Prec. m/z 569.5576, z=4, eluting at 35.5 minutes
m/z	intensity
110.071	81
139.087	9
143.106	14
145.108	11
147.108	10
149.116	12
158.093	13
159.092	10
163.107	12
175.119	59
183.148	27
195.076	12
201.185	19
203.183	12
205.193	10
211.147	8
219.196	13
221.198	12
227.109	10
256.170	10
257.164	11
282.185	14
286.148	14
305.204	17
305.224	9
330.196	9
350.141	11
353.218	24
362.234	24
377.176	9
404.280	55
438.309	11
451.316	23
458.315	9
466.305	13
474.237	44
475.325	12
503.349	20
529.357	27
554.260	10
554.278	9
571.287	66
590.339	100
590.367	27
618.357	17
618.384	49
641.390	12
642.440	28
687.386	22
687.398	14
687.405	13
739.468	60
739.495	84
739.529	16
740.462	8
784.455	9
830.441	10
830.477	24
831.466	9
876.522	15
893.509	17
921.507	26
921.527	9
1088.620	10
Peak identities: 110.071 = immonium H; 158.093 = y1-NH3; 175.119 = y1; 286.148 = y5++; 362.234 = b1; 377.176 = y3; 474.237 = y4; 475.325 = b2; 554.260 = y5-NH3; 571.287 = y5; 590.339 = b3; 687.398 = b4; 784.455 = b5; 893.509 = a6; 921.507 = b6
Shortlist:
1. (itraq8)-GIDPPHILTPEMVPPSDR, probability 0.99
Calculated mass: 2274.1985 Da; Explained intensity: 36%

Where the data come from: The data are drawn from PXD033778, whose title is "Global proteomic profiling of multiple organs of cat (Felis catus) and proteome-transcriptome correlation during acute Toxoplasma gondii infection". Sample source (organism): Felis catus. Sample details: time: 7 days post-infection. The enzyme used for digestion was trypsin. Measurements were performed with TripleTOF 5600 as the instrument.